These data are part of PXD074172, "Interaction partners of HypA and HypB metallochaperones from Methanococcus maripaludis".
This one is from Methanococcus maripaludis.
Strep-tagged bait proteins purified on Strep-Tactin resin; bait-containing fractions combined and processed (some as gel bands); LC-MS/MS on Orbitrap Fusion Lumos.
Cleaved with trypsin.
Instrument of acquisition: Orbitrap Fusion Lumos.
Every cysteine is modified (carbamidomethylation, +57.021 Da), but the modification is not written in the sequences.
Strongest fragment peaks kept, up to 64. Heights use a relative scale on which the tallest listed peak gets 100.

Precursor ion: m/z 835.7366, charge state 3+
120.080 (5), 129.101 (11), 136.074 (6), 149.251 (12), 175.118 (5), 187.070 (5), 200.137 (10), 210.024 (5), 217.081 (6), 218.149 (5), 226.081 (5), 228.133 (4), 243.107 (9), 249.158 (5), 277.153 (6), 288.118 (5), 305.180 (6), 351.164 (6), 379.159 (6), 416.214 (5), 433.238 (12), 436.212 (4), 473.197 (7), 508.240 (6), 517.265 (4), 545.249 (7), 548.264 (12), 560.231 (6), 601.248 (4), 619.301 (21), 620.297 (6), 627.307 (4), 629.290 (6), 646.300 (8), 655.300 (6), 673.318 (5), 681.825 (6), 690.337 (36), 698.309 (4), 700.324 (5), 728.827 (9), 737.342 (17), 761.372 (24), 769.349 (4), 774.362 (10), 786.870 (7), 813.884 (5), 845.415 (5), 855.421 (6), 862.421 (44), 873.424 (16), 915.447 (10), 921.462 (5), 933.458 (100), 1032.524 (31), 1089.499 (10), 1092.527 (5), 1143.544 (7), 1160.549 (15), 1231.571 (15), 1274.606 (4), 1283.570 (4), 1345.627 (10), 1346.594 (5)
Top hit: AKETSEQVTDAANQVATAAADQSAK (confidence 99%)
Monoisotopic mass: 2504.1991 Da
Share of listed intensity explained: 72%
Bonds covered: 17 of 24
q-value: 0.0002
Observed mass: 2504.188 Da
Interpreted peaks: 129.101 y1-H2O; 187.070 internal DA; 200.137 b2; 217.081 internal SE; 218.149 y2; 228.133 internal QV; 243.107 internal NQ; 288.118 internal TDA; 305.180 y3; 416.214 y4-NH3; 433.238 y4; 545.249 b10++; 548.264 y5; 619.301 y6; 646.300 b6; 673.318 b13++; 690.337 y7; 728.827 b14-NH3++; 737.342 b14++; 761.372 y8; 774.362 b7; 786.870 b15++; 813.884 b16-NH3++; 855.421 b8-H2O; 862.421 y9; 873.424 b8; 915.447 y10-H2O; 933.458 y10; 1032.524 y11; 1089.499 b10; 1231.571 b12; 1345.627 b13